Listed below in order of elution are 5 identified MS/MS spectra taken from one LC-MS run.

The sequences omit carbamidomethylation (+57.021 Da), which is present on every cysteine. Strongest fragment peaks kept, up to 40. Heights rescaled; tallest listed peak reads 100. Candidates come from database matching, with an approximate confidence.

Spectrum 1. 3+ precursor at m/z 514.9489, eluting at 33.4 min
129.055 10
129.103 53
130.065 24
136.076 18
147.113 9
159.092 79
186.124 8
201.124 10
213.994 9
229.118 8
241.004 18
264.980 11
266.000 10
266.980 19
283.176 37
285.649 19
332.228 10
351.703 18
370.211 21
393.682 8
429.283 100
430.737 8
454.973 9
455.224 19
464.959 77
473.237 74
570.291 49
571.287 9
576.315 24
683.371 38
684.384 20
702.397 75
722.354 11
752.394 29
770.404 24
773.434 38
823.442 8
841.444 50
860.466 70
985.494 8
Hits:
#1 KSQEPLSAWSPGKK (99%)
Fragment matches:
m/z 147.113: y1
m/z 332.228: y3
m/z 429.283: y4
m/z 702.397: y6
m/z 351.703: y6^2+
m/z 773.434: y7
m/z 860.466: y8
m/z 430.737: y8^2+
m/z 473.237: b4
m/z 570.291: b5
m/z 285.649: b5^2+
m/z 683.371: b6
m/z 770.404: b7
m/z 841.444: b8
m/z 129.103: y1-H2O
m/z 684.384: y6-H2O
m/z 455.224: b4-H2O
m/z 752.394: b7-H2O
m/z 823.442: b8-H2O
m/z 186.124: int. GK
m/z 201.124: int. LS
m/z 283.176: int. PGK
m/z 370.211: int. SPGK
m/z 159.092: imm W

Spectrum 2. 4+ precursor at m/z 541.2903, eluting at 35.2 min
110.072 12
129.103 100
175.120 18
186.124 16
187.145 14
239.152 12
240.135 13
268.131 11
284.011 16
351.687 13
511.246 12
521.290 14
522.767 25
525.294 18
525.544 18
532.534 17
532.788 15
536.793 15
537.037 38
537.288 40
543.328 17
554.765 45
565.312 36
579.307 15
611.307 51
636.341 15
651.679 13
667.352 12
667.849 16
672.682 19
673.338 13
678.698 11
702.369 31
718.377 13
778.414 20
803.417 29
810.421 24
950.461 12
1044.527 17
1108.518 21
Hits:
#1 KQTGKPSTIISAM[Oxidation]THNYLR (99%)
Fragment matches:
m/z 175.120: y1
m/z 565.312: y4
m/z 702.369: y5
m/z 351.687: y5^2+
m/z 803.417: y6
m/z 950.461: y7
m/z 511.246: y8^2+
m/z 1108.518: y9
m/z 554.765: y9^2+
m/z 611.307: y10^2+
m/z 667.849: y11^2+
m/z 718.377: y12^2+
m/z 810.421: y14^2+
m/z 678.698: y18^3+
m/z 543.328: b5
m/z 1044.527: y9-CH4SO
m/z 522.767: y9-CH4SO^2+
m/z 579.307: y10-CH4SO^2+
m/z 778.414: y14-CH4SO^2+
m/z 239.152: b2-H2O
m/z 240.135: b2-NH3
m/z 525.294: p-CH4SO^4+
m/z 536.793: p-H2O^4+
m/z 537.037: p-NH3^4+
m/z 186.124: int. GK
m/z 110.072: imm H
m/z 525.544: p-CH4SO^4+ 13C
m/z 537.288: p-NH3^4+ 13C

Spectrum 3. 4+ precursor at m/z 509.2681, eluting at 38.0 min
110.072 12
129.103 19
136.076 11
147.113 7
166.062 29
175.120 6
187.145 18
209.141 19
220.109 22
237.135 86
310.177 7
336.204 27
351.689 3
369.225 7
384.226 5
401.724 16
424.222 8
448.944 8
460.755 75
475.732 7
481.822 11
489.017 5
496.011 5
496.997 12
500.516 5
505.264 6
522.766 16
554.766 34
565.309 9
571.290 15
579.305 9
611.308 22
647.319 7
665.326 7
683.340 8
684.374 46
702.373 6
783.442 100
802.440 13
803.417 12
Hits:
#1 QTGKPSTIISAM[Oxidation]THNYLR (90%)
Fragment matches:
m/z 175.120: y1
m/z 565.309: y4
m/z 702.373: y5
m/z 351.689: y5^2+
m/z 803.417: y6
m/z 475.732: y7^2+
m/z 554.766: y9^2+
m/z 611.308: y10^2+
m/z 522.766: y9-CH4SO^2+
m/z 579.305: y10-CH4SO^2+
m/z 683.340: b7-NH3
m/z 110.072: imm H
m/z 136.076: imm Y

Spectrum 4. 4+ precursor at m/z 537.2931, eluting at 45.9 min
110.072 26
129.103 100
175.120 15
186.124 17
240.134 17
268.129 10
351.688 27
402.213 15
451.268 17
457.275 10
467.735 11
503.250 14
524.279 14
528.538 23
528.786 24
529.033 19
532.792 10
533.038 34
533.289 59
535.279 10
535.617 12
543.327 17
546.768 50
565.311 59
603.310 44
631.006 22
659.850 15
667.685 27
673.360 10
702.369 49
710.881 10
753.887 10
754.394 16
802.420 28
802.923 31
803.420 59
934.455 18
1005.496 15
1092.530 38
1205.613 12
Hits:
#1 KQTGKPSTIISAMTHNYLR (99%)
Fragment matches:
m/z 175.120: y1
m/z 451.268: y3
m/z 565.311: y4
m/z 702.369: y5
m/z 351.688: y5^2+
m/z 803.420: y6
m/z 402.213: y6^2+
m/z 934.455: y7
m/z 467.735: y7^2+
m/z 1005.496: y8
m/z 503.250: y8^2+
m/z 1092.530: y9
m/z 546.768: y9^2+
m/z 1205.613: y10
m/z 603.310: y10^2+
m/z 659.850: y11^2+
m/z 753.887: y13^2+
m/z 802.420: y14^2+
m/z 535.279: y14^3+
m/z 673.360: y18^3+
m/z 543.327: b5
m/z 240.134: b2-NH3
m/z 532.792: p-H2O^4+
m/z 533.038: p-NH3^4+
m/z 186.124: int. GK
m/z 110.072: imm H
m/z 533.289: p-NH3^4+ 13C
m/z 535.617: y14^3+ 13C
m/z 754.394: y13^2+ 13C
m/z 802.923: y14^2+ 13C

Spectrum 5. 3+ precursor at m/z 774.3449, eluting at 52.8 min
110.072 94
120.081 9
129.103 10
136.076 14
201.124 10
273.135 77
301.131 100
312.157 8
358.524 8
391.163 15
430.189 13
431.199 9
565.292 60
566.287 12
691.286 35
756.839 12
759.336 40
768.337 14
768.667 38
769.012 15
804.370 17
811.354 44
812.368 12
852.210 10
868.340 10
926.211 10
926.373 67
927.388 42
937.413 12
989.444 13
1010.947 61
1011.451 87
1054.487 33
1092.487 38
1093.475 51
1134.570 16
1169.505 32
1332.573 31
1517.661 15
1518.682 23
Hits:
#1 HYFNEIGQYDKDMDFWGR (99%)
Fragment matches:
m/z 565.292: y4
m/z 811.354: y6
m/z 926.373: y7
m/z 1054.487: y8
m/z 1169.505: y9
m/z 1332.573: y10
m/z 1517.661: y12
m/z 759.336: y12^2+
m/z 937.413: y15^2+
m/z 1010.947: y16^2+
m/z 1092.487: y17^2+
m/z 301.131: b2
m/z 691.286: b5
m/z 804.370: b6
m/z 431.199: b7^2+
m/z 989.444: b8
m/z 430.189: b3-H2O
m/z 273.135: a2
m/z 768.337: p-H2O^3+
m/z 768.667: p-NH3^3+
m/z 391.163: int. FNE
m/z 110.072: imm H
m/z 120.081: imm F
m/z 136.076: imm Y
m/z 1011.451: y16^2+ 13C

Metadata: Sample source (organism): Homo sapiens. Protease: trypsin. Fragmentation | HCD.